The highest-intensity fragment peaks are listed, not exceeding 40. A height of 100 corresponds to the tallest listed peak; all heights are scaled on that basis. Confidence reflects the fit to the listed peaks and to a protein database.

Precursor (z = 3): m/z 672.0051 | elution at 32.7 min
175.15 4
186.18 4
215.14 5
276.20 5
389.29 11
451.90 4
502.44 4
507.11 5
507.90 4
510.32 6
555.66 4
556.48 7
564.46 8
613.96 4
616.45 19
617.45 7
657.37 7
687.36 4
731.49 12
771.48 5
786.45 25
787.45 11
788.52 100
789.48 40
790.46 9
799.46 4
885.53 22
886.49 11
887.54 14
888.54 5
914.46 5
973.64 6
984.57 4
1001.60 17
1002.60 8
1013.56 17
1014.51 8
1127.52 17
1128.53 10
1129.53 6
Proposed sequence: VDSAHFEVQNVGDNIITR [0.99]
Elemental formula: C86H136N26O30
Theoretical neutral mass: 2012.9916 Da
Matched intensity: 88%
Bond coverage: 14 of 17
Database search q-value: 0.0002
Precursor neutral mass: 2012.993 Da
Residues whose order the peaks leave open: V1-D2, S3-H5
Annotated peaks: 175.15 (y1), 215.14 (b2), 276.20 (y2), 389.29 (y3), 502.44 (y4), 510.32 (b5), 556.48 (y10-H2O^2+), 564.46 (b10^2+), 613.96 (b11^2+), 616.45 (y5), 617.45 (y5 13C), 657.37 (b6), 731.49 (y6), 771.48 (y7-NH3), 786.45 (b7), 787.45 (b7 13C), 788.52 (y7), 789.48 (y7 13C), 885.53 (b8), 886.49 (b8 13C), 887.54 (y8), 888.54 (y8 13C), 984.57 (y9-NH3), 1001.60 (y9), 1002.60 (y9 13C), 1013.56 (b9), 1014.51 (b9 13C), 1127.52 (b10), 1128.53 (b10 13C)

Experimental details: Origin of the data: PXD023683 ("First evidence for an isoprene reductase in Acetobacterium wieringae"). Experimental condition: organism: enrichment culture (Acetobacterium wieringae and Comamonas sp.); material: cells; medium: H2/bicarbonate minimal medium; treatment: no isoprene; time: 10 days. The digesting enzyme was trypsin. How were the spectra acquired? On Orbitrap Fusion Lumos, using HCD. Expect fragment mass errors of up to 0.5 m/z.